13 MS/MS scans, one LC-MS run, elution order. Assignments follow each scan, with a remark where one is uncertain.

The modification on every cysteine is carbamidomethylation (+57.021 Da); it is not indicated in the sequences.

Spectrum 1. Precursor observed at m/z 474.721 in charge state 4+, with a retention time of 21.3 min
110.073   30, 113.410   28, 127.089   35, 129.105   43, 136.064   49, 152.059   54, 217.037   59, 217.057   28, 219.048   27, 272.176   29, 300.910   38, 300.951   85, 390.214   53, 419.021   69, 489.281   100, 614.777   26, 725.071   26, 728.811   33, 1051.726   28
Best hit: no confident match

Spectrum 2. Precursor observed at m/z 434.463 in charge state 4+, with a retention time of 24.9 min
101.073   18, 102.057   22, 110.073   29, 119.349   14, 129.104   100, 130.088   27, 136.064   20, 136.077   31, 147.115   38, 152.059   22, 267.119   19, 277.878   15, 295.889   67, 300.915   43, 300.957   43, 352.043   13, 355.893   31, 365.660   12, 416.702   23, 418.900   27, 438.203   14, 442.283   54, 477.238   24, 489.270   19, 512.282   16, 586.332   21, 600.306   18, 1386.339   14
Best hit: unidentified

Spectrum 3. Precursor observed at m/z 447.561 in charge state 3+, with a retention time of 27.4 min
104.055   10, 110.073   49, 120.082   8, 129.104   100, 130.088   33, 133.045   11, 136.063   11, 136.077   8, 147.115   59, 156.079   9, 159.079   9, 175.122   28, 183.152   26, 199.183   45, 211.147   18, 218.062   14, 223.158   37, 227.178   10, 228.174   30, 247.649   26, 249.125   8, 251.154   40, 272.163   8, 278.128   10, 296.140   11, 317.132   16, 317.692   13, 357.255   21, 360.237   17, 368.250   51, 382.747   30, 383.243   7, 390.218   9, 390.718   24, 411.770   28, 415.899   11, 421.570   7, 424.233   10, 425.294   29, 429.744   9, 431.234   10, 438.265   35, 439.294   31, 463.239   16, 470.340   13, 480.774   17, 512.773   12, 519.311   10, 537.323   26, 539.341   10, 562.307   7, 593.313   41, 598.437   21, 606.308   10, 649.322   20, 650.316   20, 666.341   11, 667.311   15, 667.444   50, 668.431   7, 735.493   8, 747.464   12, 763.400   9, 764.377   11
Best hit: unidentified

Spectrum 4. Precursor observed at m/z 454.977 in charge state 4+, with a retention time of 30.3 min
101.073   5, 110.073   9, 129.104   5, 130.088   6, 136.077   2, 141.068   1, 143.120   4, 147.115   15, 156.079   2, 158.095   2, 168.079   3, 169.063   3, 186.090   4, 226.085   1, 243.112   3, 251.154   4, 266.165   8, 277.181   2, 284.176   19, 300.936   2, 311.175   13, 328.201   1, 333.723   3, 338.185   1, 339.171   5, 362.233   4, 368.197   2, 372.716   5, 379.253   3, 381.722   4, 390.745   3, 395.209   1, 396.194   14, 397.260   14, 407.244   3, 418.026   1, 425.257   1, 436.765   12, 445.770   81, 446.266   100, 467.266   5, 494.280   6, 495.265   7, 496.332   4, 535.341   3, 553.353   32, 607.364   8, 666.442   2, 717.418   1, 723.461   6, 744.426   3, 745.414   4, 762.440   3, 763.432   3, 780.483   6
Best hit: unknown

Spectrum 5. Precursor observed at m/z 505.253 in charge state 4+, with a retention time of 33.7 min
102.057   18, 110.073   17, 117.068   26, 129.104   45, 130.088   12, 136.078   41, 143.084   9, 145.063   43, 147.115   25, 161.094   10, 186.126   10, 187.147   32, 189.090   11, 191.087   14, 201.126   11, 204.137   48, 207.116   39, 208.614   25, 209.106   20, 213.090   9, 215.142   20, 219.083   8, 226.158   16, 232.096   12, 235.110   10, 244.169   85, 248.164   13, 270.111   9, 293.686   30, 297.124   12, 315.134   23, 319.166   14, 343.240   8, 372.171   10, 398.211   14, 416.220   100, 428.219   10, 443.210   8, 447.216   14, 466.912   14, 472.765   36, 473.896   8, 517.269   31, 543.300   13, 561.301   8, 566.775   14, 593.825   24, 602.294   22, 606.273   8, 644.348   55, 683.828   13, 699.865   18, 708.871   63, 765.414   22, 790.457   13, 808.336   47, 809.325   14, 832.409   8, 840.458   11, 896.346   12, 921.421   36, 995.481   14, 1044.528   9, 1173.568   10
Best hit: none found

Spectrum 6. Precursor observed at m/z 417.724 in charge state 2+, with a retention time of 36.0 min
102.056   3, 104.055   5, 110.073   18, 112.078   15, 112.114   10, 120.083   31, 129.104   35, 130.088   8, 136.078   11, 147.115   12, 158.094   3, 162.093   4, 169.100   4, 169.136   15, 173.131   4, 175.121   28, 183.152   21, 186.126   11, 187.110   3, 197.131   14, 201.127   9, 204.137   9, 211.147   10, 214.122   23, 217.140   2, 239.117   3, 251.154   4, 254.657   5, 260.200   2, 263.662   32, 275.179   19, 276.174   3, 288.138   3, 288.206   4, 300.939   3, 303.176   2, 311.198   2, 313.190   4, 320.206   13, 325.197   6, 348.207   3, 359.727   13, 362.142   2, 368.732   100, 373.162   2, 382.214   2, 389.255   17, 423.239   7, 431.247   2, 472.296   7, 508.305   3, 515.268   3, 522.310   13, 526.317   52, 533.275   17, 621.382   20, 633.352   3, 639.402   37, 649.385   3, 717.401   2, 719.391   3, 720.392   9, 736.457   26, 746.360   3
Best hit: none found

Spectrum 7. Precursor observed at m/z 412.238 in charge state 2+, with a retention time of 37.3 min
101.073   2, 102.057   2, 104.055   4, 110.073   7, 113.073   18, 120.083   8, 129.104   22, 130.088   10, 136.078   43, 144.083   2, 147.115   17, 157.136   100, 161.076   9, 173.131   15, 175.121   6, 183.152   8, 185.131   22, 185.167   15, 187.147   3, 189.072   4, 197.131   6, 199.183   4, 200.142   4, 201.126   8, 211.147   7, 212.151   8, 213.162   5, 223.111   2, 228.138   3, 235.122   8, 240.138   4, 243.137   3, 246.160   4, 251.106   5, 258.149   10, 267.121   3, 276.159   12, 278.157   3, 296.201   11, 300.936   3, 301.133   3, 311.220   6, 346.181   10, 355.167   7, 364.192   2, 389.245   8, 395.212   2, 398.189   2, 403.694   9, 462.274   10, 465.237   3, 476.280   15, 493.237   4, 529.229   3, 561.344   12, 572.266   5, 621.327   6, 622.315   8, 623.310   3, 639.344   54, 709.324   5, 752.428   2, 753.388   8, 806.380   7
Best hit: AIYSLEK
Estimated confidence: secure
Formula: C38H62N8O12; Matched intensity: 61%; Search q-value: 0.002
Fragment matches: {"immonium E": 102.06, "y1-H2O": 129.10, "y1-NH3": 130.09, "immonium Y": 136.08, "y1": 147.12, "a2": 157.14, "int SL-CO": 173.13, "b2": 185.13, "int SL": 201.13, "int YS-CO": 223.11, "int LE": 243.14, "int YS": 251.11, "y2-H2O": 258.15, "y2": 276.16, "int IYS-H2O": 346.18, "int IYS": 364.19, "y3": 389.25, "y4": 476.28, "int YSLE": 493.24, "y5-H2O": 621.33, "y5-NH3": 622.32, "y5": 639.34, "y6": 752.43}

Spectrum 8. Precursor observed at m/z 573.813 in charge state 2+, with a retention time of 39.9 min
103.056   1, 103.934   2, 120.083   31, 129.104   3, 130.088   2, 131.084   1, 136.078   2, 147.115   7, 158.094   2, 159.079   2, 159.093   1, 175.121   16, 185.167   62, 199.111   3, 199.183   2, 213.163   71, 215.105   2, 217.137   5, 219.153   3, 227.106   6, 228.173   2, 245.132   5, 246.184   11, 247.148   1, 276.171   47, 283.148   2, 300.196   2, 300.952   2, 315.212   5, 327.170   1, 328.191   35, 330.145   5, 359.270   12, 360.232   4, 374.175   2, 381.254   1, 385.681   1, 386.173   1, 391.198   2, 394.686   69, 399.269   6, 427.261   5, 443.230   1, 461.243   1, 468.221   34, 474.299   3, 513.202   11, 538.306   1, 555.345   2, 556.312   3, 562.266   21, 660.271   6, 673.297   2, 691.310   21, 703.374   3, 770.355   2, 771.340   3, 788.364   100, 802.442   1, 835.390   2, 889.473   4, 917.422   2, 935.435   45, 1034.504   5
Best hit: unassigned

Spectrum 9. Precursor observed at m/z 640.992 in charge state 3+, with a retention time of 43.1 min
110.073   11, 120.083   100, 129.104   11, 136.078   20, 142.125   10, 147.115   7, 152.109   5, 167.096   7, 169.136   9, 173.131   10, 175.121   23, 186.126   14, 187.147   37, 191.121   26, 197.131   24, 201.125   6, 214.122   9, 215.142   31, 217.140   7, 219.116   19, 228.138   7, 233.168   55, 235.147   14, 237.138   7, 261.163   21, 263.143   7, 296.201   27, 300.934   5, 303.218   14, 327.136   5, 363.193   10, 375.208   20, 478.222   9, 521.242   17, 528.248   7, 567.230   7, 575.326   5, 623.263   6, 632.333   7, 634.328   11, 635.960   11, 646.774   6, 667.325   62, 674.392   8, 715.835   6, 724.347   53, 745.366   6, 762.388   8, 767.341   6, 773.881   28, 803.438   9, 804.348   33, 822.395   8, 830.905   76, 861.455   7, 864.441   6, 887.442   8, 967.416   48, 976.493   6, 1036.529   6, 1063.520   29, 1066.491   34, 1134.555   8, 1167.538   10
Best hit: FLNVNPSNTTWSNRDR
Estimated confidence: probable
Formula: C82H125N27O27; Matched intensity: 43%; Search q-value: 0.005
Fragment matches: {"immonium F": 120.08, "y1": 175.12, "int NV-CO": 186.13, "int NV": 214.12, "int LN": 228.14, "a2": 233.17, "b2": 261.16, "b3": 375.21, "y11^2": 667.33, "y12-NH3^2": 715.84, "y12^2": 724.35, "y13^2": 773.88, "y14-NH3^2": 822.40, "y14^2": 830.91, "y15^2": 887.44}
Probably co-isolated: LTVYYYDTDK, charge 2, m/z 640.81; its peaks: y1 147.12, b2 215.14, y3 363.19, y4 478.22, y6 804.35, y7 967.42, y8 1066.49, y9 1167.54

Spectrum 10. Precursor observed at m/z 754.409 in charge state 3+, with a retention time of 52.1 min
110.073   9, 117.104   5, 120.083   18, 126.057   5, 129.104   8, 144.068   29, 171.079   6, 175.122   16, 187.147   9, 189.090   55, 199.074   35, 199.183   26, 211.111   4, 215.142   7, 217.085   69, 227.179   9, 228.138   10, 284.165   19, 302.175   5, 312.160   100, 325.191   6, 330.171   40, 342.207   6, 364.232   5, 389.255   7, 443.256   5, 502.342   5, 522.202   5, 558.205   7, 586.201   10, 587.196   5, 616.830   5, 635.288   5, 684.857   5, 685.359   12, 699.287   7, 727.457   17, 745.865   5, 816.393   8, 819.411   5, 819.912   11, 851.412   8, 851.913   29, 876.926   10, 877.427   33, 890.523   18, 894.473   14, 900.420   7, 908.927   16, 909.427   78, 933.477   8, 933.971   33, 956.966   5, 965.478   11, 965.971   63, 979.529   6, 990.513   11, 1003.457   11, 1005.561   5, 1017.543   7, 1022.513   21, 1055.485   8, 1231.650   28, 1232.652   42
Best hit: VGFGITDDAAIQEASKQEIIR
Estimated confidence: uncertain
Fragment matches: {"immonium F": 120.08, "a2": 129.10, "y1": 175.12, "y16^2": 894.47, "y18^2": 979.53}

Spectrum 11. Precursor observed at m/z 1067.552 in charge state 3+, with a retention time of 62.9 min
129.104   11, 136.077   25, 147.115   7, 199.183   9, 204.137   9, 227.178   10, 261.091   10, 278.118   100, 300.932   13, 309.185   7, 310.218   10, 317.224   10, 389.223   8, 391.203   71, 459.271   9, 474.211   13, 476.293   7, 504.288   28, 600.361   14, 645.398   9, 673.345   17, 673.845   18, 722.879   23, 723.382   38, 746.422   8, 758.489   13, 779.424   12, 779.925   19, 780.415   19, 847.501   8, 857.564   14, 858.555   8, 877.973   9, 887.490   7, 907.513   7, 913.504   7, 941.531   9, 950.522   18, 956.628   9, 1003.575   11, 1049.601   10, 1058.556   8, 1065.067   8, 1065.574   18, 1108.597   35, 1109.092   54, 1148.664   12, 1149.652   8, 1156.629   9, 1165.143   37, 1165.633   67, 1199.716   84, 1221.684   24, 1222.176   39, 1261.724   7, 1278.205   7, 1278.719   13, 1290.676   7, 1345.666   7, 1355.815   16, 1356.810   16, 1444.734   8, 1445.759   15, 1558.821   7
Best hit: unknown

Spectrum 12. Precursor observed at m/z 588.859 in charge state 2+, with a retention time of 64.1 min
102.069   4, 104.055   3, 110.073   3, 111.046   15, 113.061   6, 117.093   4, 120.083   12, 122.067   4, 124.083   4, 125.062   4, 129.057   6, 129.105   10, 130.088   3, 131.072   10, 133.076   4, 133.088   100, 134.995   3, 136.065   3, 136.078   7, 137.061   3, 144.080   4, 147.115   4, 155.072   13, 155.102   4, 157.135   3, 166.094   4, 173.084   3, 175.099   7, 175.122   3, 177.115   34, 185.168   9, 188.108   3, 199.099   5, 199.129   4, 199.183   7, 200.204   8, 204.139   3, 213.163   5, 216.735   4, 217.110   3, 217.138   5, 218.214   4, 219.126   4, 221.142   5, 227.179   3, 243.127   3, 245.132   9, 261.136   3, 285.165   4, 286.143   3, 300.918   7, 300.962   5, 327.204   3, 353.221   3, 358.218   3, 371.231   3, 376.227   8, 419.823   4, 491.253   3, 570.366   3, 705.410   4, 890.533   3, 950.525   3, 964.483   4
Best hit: unassigned

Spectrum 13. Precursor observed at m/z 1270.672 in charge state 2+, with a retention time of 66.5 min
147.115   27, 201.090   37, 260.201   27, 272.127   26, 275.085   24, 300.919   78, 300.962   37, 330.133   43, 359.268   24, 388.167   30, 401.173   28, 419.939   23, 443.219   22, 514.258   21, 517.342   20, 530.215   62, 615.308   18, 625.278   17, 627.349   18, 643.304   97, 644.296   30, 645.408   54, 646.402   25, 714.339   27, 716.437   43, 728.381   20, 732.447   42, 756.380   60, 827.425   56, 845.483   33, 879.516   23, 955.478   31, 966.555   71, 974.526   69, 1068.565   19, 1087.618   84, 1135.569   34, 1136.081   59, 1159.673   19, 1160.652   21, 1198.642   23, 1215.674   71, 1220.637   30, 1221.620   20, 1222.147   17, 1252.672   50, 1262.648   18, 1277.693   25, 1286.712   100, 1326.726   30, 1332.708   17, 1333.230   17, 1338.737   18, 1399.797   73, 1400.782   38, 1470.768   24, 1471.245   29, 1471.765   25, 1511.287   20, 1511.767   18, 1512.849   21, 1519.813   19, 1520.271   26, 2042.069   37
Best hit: unassigned

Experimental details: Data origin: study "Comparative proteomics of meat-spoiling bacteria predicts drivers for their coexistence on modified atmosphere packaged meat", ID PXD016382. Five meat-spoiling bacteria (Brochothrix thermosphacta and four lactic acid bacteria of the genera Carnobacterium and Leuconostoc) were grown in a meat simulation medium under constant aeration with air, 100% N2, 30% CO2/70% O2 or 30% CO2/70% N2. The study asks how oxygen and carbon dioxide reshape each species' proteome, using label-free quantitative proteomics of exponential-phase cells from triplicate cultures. The protease here was trypsin. For these measurements the instrument was Q Exactive HF-X and fragmentation was done by HCD.